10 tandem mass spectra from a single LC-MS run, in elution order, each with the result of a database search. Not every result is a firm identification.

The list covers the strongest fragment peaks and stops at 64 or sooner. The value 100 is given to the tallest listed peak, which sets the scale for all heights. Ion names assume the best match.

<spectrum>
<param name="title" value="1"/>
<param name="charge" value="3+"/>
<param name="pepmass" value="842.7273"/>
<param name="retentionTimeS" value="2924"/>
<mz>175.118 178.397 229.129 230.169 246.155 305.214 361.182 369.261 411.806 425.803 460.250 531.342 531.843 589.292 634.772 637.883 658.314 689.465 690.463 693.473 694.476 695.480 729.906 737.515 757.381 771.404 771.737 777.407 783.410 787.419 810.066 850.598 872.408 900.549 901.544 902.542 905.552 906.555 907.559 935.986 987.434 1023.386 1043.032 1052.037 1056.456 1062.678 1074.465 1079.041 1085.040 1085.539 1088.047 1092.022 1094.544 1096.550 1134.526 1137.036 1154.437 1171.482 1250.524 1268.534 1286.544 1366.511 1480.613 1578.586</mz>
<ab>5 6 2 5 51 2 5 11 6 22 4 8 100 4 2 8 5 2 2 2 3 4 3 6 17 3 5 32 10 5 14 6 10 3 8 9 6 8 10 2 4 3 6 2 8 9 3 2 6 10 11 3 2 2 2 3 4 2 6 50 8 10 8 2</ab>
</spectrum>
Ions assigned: [(175.118, "y1 +R"), (246.155, "y2 +A"), (361.182, "y3 +D"), (460.250, "y4 +V"), (589.292, "y5 +E"), (737.515, "b1 +[+304.2071]-K[+304.2071]"), (369.261, "b1(2+)"), (850.598, "b2 +I"), (425.803, "b2(2+)"), (1062.678, "b4 +PD"), (531.843, "b4(2+)"), (637.883, "b6(2+) +PD"), (229.129, "y2-17"), (658.314, "y6-98"), (757.381, "y7-98"), (872.408, "y8-98"), (987.434, "y9-98"), (1154.437, "y10-98"), (1366.511, "y12-98"), (1578.586, "y14-98"), (729.906, "b8-98(2+)"), (787.419, "b9-98(2+)"), (1092.022, "b14-98(2+)"), (810.066, "precursor-98(3+)"), (305.214, "intact tag")]
First choice: [+304.2071]-K[+304.2071]IPDPDS[+79.9663]DDVS[+79.9663]EVDAR - 99%

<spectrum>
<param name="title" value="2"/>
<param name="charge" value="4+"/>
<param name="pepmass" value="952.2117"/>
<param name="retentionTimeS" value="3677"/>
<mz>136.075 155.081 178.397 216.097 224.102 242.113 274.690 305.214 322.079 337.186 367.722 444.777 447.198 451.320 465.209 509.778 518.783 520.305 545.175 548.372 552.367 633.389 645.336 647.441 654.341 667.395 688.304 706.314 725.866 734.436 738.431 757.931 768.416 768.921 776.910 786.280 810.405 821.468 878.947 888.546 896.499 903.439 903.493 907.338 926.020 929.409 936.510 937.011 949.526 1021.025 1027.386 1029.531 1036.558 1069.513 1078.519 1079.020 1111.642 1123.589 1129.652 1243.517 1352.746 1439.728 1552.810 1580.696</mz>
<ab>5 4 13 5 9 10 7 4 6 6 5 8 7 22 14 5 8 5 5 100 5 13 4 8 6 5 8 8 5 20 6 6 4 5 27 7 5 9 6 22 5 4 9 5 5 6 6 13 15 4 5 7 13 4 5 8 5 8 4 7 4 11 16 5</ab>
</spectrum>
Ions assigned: [(451.320, "y1 +K[+304.2071]"), (548.372, "y2 +P"), (274.690, "y2(2+)"), (647.441, "y3 +V"), (888.546, "y6 +PGS"), (444.777, "y6(2+)"), (1129.652, "y9 +PGS"), (725.866, "y12(2+) +PGS[+79.9663]"), (520.305, "b2 +[+304.2071]-TN"), (633.389, "b3 +L"), (734.436, "b4 +T"), (821.468, "b5 +S"), (949.526, "b6 +Q"), (1036.558, "b7 +S"), (1123.589, "b8 +S"), (1439.728, "b11 +TTN"), (1552.810, "b12 +L"), (1111.642, "y9-18"), (1352.746, "y12-98"), (1078.519, "y21-98(2+)"), (155.081, "int. PG"), (216.097, "int. SQ"), (224.102, "int. PGS-18"), (242.113, "int. PGS"), (322.079, "int. PGS[+79.9663]"), (305.214, "intact tag"), (1079.020, "y21-98(2+) iso1")]
First choice: [+304.2071]-TNLTSQSSTTNLPGSPGSPGS[+79.9663]PGS[+79.9663]PGSPGSVPK[+304.2071] - 20% or [+304.2071]-TNLTSQSSTTNLPGSPGS[+79.9663]PGSPGS[+79.9663]PGSPGSVPK[+304.2071] - 20% or [+304.2071]-TNLTSQSSTTNLPGS[+79.9663]PGSPGSPGS[+79.9663]PGSPGSVPK[+304.2071] - 20% or [+304.2071]-TNLTSQSSTTNLPGSPGSPGS[+79.9663]PGSPGS[+79.9663]PGSVPK[+304.2071] - 5% or something else - 35%
Same sequence; the site is what is uncertain.

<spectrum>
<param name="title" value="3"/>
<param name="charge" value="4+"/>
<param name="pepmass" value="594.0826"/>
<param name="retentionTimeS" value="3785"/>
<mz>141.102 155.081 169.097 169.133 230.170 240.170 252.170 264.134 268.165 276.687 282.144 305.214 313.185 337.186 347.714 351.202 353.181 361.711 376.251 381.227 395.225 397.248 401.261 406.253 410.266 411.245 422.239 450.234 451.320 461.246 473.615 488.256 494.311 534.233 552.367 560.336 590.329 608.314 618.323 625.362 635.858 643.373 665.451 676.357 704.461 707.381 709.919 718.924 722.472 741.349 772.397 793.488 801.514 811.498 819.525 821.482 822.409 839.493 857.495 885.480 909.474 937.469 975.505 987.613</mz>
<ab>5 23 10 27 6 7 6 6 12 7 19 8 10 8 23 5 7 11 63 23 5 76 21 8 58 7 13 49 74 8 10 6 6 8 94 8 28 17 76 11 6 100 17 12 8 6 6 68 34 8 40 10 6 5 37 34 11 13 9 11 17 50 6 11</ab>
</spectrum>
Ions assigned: [(451.320, "y1 +K[+304.2071]"), (552.367, "y2 +T"), (276.687, "y2(2+)"), (665.451, "y3 +L"), (722.472, "y4 +G"), (819.525, "y5 +P"), (410.266, "y5(2+)"), (987.613, "y7 +PA"), (494.311, "y7(2+)"), (718.924, "y12(2+)"), (376.251, "b1 +[+304.2071]-A"), (560.336, "b3 +PS"), (741.349, "b4 +T[+79.9663]"), (937.469, "b6 +PV"), (704.461, "y4-18"), (801.514, "y5-18"), (401.261, "y5-18(2+)"), (709.919, "y12-18(2+)"), (643.373, "b4-98"), (839.493, "b6-98"), (909.474, "a6"), (141.102, "int. PA-28"), (155.081, "int. PG"), (169.097, "int. PA"), (264.134, "int. PPS-18"), (268.165, "int. PGL"), (282.144, "int. PPS"), (337.186, "int. PAPA"), (353.181, "int. PSPA"), (450.234, "int. PPSPA"), (305.214, "intact tag")]
First choice: [+304.2071]-APST[+79.9663]PVPPSPAPAPGLTK[+304.2071] - 90% or [+304.2071]-APS[+79.9663]TPVPPSPAPAPGLTK[+304.2071] - 5%
Same sequence; the site is what is uncertain.

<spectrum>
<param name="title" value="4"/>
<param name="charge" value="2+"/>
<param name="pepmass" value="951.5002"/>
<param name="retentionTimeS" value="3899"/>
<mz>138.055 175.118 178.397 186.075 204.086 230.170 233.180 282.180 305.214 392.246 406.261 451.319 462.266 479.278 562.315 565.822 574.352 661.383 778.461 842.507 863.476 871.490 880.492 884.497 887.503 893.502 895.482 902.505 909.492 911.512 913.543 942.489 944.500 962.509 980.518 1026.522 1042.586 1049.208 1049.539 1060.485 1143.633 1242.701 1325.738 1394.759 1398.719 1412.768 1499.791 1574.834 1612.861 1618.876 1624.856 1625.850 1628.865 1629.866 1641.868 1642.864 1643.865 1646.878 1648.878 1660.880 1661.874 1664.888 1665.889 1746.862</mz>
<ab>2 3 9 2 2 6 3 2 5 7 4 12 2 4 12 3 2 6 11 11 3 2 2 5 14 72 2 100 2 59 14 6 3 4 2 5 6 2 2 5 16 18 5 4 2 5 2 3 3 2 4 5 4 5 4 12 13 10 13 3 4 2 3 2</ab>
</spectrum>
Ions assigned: [(175.118, "y1 +R"), (462.266, "y4 +VTS"), (842.507, "y8"), (913.543, "y9 +A"), (1042.586, "y10 +E"), (1143.633, "y11 +T"), (1242.701, "y12 +V"), (392.246, "b1 +[+304.2071]-S"), (479.278, "b2 +S"), (1060.485, "b7"), (1325.738, "y13-98"), (1412.768, "y14-98"), (562.315, "b3-98"), (661.383, "b4-98"), (962.509, "b7-98"), (902.505, "precursor-98(2+)"), (942.489, "precursor-18(2+)"), (282.180, "int. API"), (305.214, "intact tag")]
First choice: [+304.2071]-SST[+79.9663]VTEAPIAVVTSR - 98%

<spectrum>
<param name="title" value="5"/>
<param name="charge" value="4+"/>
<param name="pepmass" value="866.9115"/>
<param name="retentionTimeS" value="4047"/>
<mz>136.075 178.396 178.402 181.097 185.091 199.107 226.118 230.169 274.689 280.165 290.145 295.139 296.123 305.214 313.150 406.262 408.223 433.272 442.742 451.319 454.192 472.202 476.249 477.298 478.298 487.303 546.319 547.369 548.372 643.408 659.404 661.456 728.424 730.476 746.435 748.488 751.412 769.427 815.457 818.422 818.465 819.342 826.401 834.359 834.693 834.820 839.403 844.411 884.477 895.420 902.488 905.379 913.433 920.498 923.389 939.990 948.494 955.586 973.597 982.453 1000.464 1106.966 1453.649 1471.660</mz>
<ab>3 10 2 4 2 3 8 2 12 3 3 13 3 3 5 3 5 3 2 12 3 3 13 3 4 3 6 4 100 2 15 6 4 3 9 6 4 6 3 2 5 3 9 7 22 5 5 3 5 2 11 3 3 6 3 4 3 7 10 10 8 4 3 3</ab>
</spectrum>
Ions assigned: [(451.319, "y1 +K[+304.2071]"), (548.372, "y2 +P"), (274.689, "y2(2+)"), (661.456, "y3 +L"), (748.488, "y4 +S"), (973.597, "y6 +PQ"), (487.303, "y6(2+)"), (948.494, "y15(2+)"), (406.262, "b1 +[+304.2071]-T"), (477.298, "b2 +A"), (844.411, "b5 +S[+79.9663]IS"), (730.476, "y4-18"), (955.586, "y6-18"), (478.298, "y6-18(2+)"), (939.990, "y15-17(2+)"), (546.319, "b3-98"), (659.404, "b4-98"), (746.435, "b5-98"), (826.401, "b5-18"), (913.433, "b6-18"), (920.498, "b7-98"), (1000.464, "b7-18"), (1471.660, "b12-98"), (181.097, "int. PT-18"), (185.091, "int. SP"), (199.107, "int. PT"), (226.118, "int. PQ"), (295.139, "int. PQS-18"), (313.150, "int. PQS"), (136.075, "Y immonium"), (305.214, "intact tag")]
First choice: [+304.2071]-TAS[+79.9663]ISSSPSEGT[+79.9663]PTVGSYGC[+57.0215]TPQSLPK[+304.2071] - 30% or [+304.2071]-TAS[+79.9663]ISS[+79.9663]SPSEGTPTVGSYGC[+57.0215]TPQSLPK[+304.2071] - 20% or [+304.2071]-TAS[+79.9663]ISSSPS[+79.9663]EGTPTVGSYGC[+57.0215]TPQSLPK[+304.2071] - 15% or [+304.2071]-TAS[+79.9663]ISSS[+79.9663]PSEGTPTVGSYGC[+57.0215]TPQSLPK[+304.2071] - 10% or something else - 25%
Same sequence; the site is what is uncertain.

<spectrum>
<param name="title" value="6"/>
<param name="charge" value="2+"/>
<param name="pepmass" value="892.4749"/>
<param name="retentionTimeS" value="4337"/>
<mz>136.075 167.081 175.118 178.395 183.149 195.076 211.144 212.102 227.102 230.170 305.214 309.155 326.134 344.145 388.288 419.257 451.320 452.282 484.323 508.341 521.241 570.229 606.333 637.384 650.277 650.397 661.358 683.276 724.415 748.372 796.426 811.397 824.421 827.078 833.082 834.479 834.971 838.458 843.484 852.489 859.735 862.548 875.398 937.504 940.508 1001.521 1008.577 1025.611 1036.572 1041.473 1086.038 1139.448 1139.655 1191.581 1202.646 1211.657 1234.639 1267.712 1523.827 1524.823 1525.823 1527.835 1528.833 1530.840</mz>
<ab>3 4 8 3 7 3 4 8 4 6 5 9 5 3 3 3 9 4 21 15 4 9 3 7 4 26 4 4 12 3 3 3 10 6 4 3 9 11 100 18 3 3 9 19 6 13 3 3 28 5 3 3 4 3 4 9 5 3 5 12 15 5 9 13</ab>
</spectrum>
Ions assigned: [(175.118, "y1 +R"), (484.323, "y4 +PVL"), (748.372, "y6 +PS[+79.9663]"), (419.257, "b1 +[+304.2071]-N"), (661.358, "b3 +QN"), (824.421, "b4 +Y"), (937.504, "b5 +L"), (1036.572, "b6 +V"), (650.397, "y6-98"), (862.548, "y8-98"), (1025.611, "y9-98"), (1139.655, "y10-98"), (1267.712, "y11-98"), (1202.646, "b8-98"), (796.426, "a4"), (1008.577, "a6"), (843.484, "precursor-98(2+)"), (136.075, "Y immonium"), (305.214, "intact tag")]
First choice: [+304.2071]-NQNYLVPS[+79.9663]PVLR - 99%

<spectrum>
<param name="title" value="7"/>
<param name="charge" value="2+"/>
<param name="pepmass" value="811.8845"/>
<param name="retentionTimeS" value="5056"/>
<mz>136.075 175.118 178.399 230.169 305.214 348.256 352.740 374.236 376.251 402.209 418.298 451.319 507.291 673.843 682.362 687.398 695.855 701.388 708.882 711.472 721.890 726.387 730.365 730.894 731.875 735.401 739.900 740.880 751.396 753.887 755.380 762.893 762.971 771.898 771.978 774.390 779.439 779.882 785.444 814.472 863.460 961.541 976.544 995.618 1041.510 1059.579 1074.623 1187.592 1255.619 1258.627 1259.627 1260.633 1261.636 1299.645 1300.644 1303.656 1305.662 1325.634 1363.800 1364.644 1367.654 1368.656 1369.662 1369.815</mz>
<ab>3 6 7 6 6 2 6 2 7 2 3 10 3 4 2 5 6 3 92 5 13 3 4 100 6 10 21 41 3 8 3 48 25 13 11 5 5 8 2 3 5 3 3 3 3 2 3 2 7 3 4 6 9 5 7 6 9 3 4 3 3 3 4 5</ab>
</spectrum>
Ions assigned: [(175.118, "y1 +R"), (376.251, "b1 +[+304.2071]-A"), (507.291, "b2 +M"), (735.401, "b4 +LD"), (863.460, "b5 +Q"), (976.544, "b6 +L"), (402.209, "y4-98"), (1059.579, "b7-64"), (348.256, "a1"), (762.893, "precursor-98(2+)"), (779.882, "precursor-64(2+)"), (305.214, "intact tag")]
First choice: [+304.2071]-AMLDQLM[+15.9949]GTS[+79.9663]R - 60% or [+304.2071]-AMLDQLM[+15.9949]GT[+79.9663]SR - 30%
Same sequence; the site is what is uncertain.

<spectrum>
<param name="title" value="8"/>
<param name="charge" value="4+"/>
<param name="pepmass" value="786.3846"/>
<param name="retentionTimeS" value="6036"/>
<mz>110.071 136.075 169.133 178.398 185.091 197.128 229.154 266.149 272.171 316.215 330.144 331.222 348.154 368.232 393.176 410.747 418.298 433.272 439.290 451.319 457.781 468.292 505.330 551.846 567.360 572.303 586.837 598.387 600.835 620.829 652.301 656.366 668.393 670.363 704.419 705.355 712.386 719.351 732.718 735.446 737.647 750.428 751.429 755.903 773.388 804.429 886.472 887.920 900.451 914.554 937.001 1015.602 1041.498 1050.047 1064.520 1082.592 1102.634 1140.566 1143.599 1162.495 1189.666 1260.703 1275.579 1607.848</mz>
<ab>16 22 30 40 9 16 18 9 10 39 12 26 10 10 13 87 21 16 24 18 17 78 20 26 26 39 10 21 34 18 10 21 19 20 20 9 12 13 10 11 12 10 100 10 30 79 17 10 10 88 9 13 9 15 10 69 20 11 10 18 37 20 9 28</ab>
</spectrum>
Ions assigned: [(272.171, "y2 +PR"), (468.292, "y4 +PV"), (567.360, "y5 +V"), (704.419, "y6 +H"), (914.554, "y8 +PL"), (457.781, "y8(2+)"), (1015.602, "y9 +T"), (1102.634, "y10 +S"), (1189.666, "y11 +S"), (1260.703, "y12 +A"), (712.386, "y13(2+) +Y"), (755.903, "y14(2+) +S"), (1607.848, "y15 +P"), (804.429, "y15(2+)"), (418.298, "b1 +[+304.2071]-I"), (505.330, "b2 +S"), (668.393, "b3 +Y"), (937.001, "y18-98(2+)"), (1041.498, "y19-18(2+)"), (1050.047, "y20-98(2+)"), (751.429, "b4-98"), (169.133, "int. PV-28"), (185.091, "int. PS"), (197.128, "int. PV"), (330.144, "int. PSY-18"), (348.154, "int. PSY"), (110.071, "H immonium"), (136.075, "Y immonium")]
First choice: [+304.2071]-ISYT[+79.9663]PPES[+79.9663]PVPSYASSTPLHVPVPR - 99%

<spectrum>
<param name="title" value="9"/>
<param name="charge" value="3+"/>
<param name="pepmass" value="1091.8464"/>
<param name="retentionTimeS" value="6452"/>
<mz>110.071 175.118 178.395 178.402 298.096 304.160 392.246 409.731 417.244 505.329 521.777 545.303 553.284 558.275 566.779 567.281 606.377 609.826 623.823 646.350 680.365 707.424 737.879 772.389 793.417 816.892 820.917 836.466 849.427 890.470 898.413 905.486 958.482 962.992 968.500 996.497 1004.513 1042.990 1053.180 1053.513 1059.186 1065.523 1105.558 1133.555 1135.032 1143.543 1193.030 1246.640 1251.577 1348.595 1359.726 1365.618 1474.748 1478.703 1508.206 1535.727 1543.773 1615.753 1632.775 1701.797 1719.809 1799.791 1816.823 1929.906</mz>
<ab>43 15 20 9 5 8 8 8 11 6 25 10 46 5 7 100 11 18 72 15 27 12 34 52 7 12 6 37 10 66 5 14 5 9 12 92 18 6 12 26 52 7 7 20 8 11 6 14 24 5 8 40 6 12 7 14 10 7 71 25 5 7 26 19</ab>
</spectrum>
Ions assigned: [(175.118, "y1 +R"), (304.160, "y2 +E"), (417.244, "y3 +L"), (545.303, "y4 +Q"), (646.350, "y5 +T"), (793.417, "y6 +F"), (890.470, "y7 +P"), (1004.513, "y8 +N"), (1251.577, "y10 +C[+57.0215]S"), (1365.618, "y11 +N"), (1478.703, "y12 +L"), (1535.727, "y13 +G"), (1632.775, "y14 +P"), (816.892, "y14(2+)"), (392.246, "b1 +[+304.2071]-S"), (505.329, "b2 +L"), (606.377, "b3 +T"), (707.424, "b4 +T"), (836.466, "b5 +E"), (996.497, "b6 +C[+57.0215]"), (1133.555, "b7 +H"), (567.281, "b7(2+)"), (1246.640, "b8 +L"), (623.823, "b8(2+)"), (1359.726, "b9 +L"), (680.365, "b9(2+)"), (1474.748, "b10 +D"), (737.879, "b10(2+)"), (898.413, "b13(2+) +S[+79.9663]PG"), (1348.595, "y11-17"), (1615.753, "y14-17"), (1701.797, "y15-98"), (1816.823, "y16-98"), (1929.906, "y17-98"), (558.275, "b7-18(2+)"), (1543.773, "b11-98"), (772.389, "b11-98(2+)"), (820.917, "b12-98(2+)"), (849.427, "b13-98(2+)"), (962.992, "b15-98(2+)"), (1143.543, "b18-98(2+)"), (968.500, "a6"), (1105.558, "a7"), (1059.186, "precursor-98(3+)"), (298.096, "int. C[+57.0215]H"), (110.071, "H immonium")]
First choice: [+304.2071]-SLTTEC[+57.0215]HLLDS[+79.9663]PGLNC[+57.0215]SNPFTQLER - 99%

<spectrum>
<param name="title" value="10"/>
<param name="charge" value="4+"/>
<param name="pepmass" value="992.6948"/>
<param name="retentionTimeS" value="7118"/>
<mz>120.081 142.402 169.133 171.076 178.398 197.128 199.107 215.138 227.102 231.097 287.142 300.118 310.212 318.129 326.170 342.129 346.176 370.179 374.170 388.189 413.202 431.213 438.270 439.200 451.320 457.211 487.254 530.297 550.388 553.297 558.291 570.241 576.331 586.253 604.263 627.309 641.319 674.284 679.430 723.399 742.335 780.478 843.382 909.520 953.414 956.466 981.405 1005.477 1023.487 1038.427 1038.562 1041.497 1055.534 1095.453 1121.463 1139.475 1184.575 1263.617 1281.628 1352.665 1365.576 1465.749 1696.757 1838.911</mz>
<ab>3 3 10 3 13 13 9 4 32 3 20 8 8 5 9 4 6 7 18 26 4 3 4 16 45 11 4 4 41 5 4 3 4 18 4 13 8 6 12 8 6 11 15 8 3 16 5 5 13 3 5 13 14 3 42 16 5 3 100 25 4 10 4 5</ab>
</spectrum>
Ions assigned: [(451.320, "y1 +K[+304.2071]"), (550.388, "y2 +V"), (679.430, "y3 +E"), (780.478, "y4 +T"), (909.520, "y5 +E"), (1038.562, "y6 +E"), (576.331, "y7(2+) +L"), (981.405, "y23(3+)"), (287.142, "b2 +[+42.0106]-MI"), (388.189, "b3 +T"), (604.263, "b5 +SE"), (370.179, "b3-18"), (457.211, "b4-18"), (586.253, "b5-18"), (300.118, "int. TSE-18"), (310.212, "int. LPV"), (318.129, "int. TSE"), (431.213, "int. ITSE"), (438.270, "int. PVLQ"), (553.297, "int. PVLQD")]
First choice: [+42.0106]-MITSELPVLQDS[+79.9663]TNETTAHSDAGS[+79.9663]ELEETEVK[+304.2071] - 10% or [+42.0106]-MITSELPVLQDS[+79.9663]TNETTAHS[+79.9663]DAGSELEETEVK[+304.2071] - 10% or [+42.0106]-MITSELPVLQDSTNETTAHS[+79.9663]DAGS[+79.9663]ELEETEVK[+304.2071] - 10% or [+42.0106]-MITSELPVLQDS[+79.9663]TNET[+79.9663]TAHSDAGSELEETEVK[+304.2071] - 5% or something else - 65%
Same sequence; the site is what is uncertain.

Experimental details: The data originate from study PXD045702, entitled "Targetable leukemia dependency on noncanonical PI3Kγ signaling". The sample was sourced from Homo sapiens. The study examines the dependency of acute leukemia cells on noncanonical PI3Kγ signaling, including PAK1 as a substrate, and the effects of the PI3Kγ inhibitor eganelisib. These runs are two injections of one TMTpro-18plex multiplexed phosphopeptide-enriched sample, so the conditions are mixed within each run. Urea lysis, reduction/alkylation, LysC/trypsin digestion, TMTpro-18plex labelling, Fe-NTA phosphopeptide enrichment (mini-phos), StageTip desalting; nanoLC on Accucore C18 column, Orbitrap Fusion Lumos with FAIMSpro, high-resolution MS2. Sample details: extract: phosphopeptide enrichment (Fe-NTA). Cleavage enzyme: trypsin. MS/MS on Orbitrap Fusion Lumos, fragmentation by HCD.